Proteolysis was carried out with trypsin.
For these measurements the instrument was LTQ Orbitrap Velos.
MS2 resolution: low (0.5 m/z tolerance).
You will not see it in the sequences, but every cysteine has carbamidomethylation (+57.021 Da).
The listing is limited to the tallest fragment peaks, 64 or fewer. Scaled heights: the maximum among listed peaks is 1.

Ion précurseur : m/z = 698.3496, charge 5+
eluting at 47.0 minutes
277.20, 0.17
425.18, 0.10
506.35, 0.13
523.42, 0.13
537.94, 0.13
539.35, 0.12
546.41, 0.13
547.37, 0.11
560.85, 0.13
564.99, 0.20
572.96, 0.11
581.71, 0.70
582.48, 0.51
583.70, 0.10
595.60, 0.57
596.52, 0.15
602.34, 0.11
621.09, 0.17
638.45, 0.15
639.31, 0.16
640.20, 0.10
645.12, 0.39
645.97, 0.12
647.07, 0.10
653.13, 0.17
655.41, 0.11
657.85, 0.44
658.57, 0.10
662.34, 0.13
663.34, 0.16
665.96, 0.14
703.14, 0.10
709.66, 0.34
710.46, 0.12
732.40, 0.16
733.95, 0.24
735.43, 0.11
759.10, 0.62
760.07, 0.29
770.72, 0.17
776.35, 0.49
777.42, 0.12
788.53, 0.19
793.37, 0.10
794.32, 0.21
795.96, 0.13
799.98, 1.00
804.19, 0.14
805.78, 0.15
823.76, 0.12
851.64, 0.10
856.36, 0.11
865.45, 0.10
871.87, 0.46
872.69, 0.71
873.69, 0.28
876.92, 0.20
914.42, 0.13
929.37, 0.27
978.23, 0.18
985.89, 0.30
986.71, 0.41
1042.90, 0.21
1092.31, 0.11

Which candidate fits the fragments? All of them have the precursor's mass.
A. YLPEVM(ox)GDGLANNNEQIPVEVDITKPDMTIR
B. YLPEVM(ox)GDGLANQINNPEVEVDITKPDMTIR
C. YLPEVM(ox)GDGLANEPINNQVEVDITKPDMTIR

Choice B (YLPEVM(ox)GDGLANQINNPEVEVDITKPDMTIR).

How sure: firm
Annotation: 277.20 is b2+ | 581.71 is y15+++ or b11++ | 595.60 is y10++ | 602.34 is b5+ | 645.12 is y11++ | 657.85 is y17+++ | 709.66 is y12++ | 732.40 is y6+ | 759.10 is y13++ | 776.35 is y20+++ | 799.98 is y21+++ | 871.87 is y15++ | 929.37 is y16++ | 985.89 is y17++ | 986.71 is b18++ | 1042.90 is y18++